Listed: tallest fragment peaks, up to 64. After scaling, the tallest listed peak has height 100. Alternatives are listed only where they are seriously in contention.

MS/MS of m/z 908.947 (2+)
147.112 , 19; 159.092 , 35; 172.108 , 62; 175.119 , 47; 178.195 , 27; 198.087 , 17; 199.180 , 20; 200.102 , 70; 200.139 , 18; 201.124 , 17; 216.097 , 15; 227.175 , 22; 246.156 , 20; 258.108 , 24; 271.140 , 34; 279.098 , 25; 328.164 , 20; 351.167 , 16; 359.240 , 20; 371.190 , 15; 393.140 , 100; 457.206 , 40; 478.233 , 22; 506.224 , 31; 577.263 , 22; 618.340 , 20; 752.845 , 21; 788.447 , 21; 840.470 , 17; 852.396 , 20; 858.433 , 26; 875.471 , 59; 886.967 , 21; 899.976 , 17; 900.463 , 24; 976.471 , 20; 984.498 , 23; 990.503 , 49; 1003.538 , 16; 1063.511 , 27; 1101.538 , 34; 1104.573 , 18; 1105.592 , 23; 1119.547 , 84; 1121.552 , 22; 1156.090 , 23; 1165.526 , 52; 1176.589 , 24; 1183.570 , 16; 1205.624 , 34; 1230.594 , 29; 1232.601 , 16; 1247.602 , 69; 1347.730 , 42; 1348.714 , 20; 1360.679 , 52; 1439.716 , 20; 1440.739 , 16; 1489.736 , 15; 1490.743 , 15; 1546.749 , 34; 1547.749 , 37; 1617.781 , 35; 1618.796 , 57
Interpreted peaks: 175.12 y1 | 246.16 y2 | 359.24 y3 | 618.34 y5 | 788.45 y7 | 875.47 y8 | 990.50 y9 | 1119.55 y10 | 1247.60 y11 | 1360.68 y12 | 1489.74 y13 | 1546.75 y14 | 1617.78 y15 | 200.10 b2 | 271.14 b3 | 328.16 b4 | 457.21 b5 | 1101.54 y10-H2O | 1230.59 y11-NH3 | 172.11 a2 | 258.11 int QE | 371.19 int ELQ | 1490.74 y13 isotope | 1547.75 y14 isotope | 1618.80 y15 isotope
Peptide call: (+57.02)-AAAGELQEDSGLC(+57.02)VLAR
P(correct): 70%
Precursor neutral mass: 1815.879 Da

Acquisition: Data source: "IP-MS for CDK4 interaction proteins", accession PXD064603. The analysed material came from Homo sapiens. Sample conditions: strain: HEK-293T; material: cells; genotype: Flag-CDK4 overexpression; treatment: anti-Flag immunoprecipitation; time: 48 h after transfection; extract: Flag M2-agarose pull-down, SDS-PAGE. Digestion was done with trypsin. Fragmentation by HCD; spectra measured on Orbitrap Fusion Lumos.